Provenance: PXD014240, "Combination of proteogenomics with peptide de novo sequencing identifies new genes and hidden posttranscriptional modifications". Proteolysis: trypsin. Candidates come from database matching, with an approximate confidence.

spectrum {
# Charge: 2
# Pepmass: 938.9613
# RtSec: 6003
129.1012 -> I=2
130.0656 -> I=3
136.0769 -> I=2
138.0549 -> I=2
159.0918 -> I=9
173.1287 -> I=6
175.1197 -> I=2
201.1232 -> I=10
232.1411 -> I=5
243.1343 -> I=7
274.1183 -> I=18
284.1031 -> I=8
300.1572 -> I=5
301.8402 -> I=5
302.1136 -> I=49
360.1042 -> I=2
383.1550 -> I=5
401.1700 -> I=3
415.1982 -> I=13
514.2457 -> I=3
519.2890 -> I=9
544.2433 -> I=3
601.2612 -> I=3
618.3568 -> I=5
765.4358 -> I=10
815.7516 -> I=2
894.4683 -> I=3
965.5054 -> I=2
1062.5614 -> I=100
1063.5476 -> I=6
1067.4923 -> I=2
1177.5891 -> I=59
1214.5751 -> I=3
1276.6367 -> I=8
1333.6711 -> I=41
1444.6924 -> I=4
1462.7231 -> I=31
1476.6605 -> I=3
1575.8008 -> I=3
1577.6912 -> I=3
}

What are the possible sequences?
  DWIEGVDPAEFVSSIGR (prob. 0.99)

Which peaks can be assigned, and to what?
159.0918: W immonium, 173.1287: int. SI-CO, 175.1197: y1+, 201.1232: int. SI, 232.1411: y2+, 243.1343: int. IE, 274.1183: a2+, 284.1031: b2-H2O+, 300.1572: int. IEG, 302.1136: b2+, 401.1700: int. EGVD, 415.1982: b3+, 519.2890: y5+, 544.2433: b4+, 601.2612: b5+, 618.3568: y6+, 765.4358: y7+, 894.4683: y8+, 965.5054: y9+, 1062.5614: y10+, 1177.5891: y11+, 1276.6367: y12+, 1333.6711: y13+, 1444.6924: y14-H2O+, 1462.7231: y14+, 1575.8008: y15+

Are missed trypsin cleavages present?
Missed sites: 0.

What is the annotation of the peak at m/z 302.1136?
m/z 302.1136 represents b2+, namely the first 2 residues (DW), charge 1+.

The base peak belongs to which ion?
mz=1062.5614; ion=y10+; description=the last 10 residues (PAEFVSSIGR), charge 1+